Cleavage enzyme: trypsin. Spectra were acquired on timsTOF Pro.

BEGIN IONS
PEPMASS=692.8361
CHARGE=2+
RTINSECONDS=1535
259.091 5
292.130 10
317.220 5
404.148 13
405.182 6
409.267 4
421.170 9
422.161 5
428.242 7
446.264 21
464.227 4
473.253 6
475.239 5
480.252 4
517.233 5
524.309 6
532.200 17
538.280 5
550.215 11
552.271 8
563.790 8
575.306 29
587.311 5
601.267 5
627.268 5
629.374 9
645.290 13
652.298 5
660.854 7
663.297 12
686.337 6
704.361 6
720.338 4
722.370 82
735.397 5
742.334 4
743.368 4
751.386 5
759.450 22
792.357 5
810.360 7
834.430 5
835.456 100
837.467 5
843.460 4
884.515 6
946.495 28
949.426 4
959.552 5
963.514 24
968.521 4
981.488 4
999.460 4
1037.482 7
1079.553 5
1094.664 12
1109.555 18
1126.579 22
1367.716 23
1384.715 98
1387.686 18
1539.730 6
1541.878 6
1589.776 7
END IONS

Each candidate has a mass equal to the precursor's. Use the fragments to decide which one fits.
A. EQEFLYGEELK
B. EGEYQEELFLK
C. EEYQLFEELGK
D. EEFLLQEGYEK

C: EEYQLFEELGK. b and y ions matched: 2 for A, 0 for B, 13 for C and 3 for D.

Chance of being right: 0.99
Ion assignments:
259.091 → b2
292.130 → int YQ
317.220 → y3
404.148 → b3-H2O
421.170 → int EYQ
422.161 → b3
428.242 → y4-H2O
446.264 → y4
473.253 → y8-H2O 2+
532.200 → b4-H2O
550.215 → b4
563.790 → y9 2+
575.306 → y5
645.290 → b5-H2O
663.297 → b5
704.361 → y6-H2O
722.370 → y6
792.357 → b6-H2O
810.360 → b6
835.456 → y7
946.495 → y8-NH3
963.514 → y8
1109.555 → y9-NH3
1126.579 → y9